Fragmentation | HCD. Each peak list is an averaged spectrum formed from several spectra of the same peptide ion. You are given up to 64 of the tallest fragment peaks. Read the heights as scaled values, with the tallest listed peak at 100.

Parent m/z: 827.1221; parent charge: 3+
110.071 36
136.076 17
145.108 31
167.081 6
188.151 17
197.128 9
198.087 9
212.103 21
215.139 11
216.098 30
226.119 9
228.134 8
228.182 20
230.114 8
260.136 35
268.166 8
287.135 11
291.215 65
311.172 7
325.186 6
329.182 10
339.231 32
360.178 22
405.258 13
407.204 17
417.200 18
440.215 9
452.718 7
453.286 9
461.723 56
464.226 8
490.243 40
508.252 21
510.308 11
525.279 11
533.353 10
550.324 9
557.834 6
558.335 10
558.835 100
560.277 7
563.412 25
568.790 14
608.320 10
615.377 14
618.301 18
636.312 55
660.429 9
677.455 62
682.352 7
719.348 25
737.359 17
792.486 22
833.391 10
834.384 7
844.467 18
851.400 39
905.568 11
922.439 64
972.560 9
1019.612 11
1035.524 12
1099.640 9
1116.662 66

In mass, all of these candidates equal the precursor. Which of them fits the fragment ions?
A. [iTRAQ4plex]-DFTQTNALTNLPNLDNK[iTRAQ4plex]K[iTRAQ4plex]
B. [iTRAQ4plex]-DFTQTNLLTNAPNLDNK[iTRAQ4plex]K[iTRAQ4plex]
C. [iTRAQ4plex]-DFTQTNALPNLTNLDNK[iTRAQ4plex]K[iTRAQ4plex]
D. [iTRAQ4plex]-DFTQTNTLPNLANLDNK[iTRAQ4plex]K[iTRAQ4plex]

The answer is [iTRAQ4plex]-DFTQTNALTNLPNLDNK[iTRAQ4plex]K[iTRAQ4plex], option A. In terms of matched b and y ions, the counts are 20 for A, 17 for B, 17 for C and 15 for D.

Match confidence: 99%
Peaks accounted for: tag ion (145.108), int. LT-H2O (197.128), int. TN-H2O (198.087), int. PN (212.103), int. LT (215.139), int. TN (216.098), int. NL (228.134), int. TQ (230.114), b1 (260.136), int. TNA (287.135), y1 (291.215), int. LTN-H2O (311.172), int. NLP (325.186), int. LTN (329.182), y3²⁺ (339.231), b2 (407.204), int. PNLD (440.215), y5²⁺ (453.286), b3-H2O (490.243), b3 (508.252), y6²⁺ (510.308), y7-NH3²⁺ (550.324), y7²⁺ (558.835), y2 (563.412), a4 (608.320), y8²⁺ (615.377), b4-H2O (618.301), b4 (636.312), y3-NH3 (660.429), y3 (677.455), b5-H2O (719.348), b5 (737.359), y4 (792.486), b6-H2O (833.391), b6-H2O 13C (834.384), b6 (851.400), y5 (905.568), b7 (922.439), y6 (1019.612), b8 (1035.524), y7-NH3 (1099.640), y7 (1116.662)